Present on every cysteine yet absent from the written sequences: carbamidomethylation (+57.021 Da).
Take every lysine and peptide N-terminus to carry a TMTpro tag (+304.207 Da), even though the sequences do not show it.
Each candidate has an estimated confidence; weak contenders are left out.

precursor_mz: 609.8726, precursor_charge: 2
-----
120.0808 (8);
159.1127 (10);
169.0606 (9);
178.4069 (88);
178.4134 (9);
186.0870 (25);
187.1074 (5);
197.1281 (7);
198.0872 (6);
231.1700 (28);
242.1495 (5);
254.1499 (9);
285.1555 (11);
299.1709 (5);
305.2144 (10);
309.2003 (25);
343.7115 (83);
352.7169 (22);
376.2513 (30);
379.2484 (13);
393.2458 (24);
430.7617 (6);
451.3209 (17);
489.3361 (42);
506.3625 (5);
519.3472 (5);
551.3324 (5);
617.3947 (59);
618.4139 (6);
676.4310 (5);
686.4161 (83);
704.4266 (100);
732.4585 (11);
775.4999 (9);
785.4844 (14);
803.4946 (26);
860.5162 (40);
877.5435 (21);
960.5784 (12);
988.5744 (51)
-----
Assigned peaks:
231.1700 y2
376.2513 b1
489.3361 b2
617.3947 b3
704.4266 b4
803.4946 b5
860.5162 b6
988.5744 b7
686.4161 b4-18
785.4844 b5-18
676.4310 a4
775.4999 a5
960.5784 a7
159.1127 internal SV-28
186.0870 internal GQ
187.1074 internal SV
242.1495 internal LQ
285.1555 internal VGQ
299.1709 internal GQI
305.2144 intact tag
Hits:
* ALQSVGQIV [99%]
Formula: C48[13C]7H96N12[15N]2O16
Monoisotopic mass: 1217.7304 Da
Share of listed intensity explained: 60%
Backbone bonds with an ion: 7 of 8
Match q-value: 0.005
Taxon: Homo sapiens
Specificity: one end was not made by the enzyme

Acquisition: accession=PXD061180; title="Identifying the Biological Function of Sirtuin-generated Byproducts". The analysed material came from Homo sapiens. Recorded for this sample: strain: HCT116; material: cell lysate; extract: soluble fraction after 48-58 °C heat gradient; multiplexed treatments: water control, O-acetyl-ADP-ribose, ADP-ribose, nicotinamide, NAD, AMP (1 mM each). The protease used was trypsin. Instrument: Orbitrap Fusion Lumos, HCD.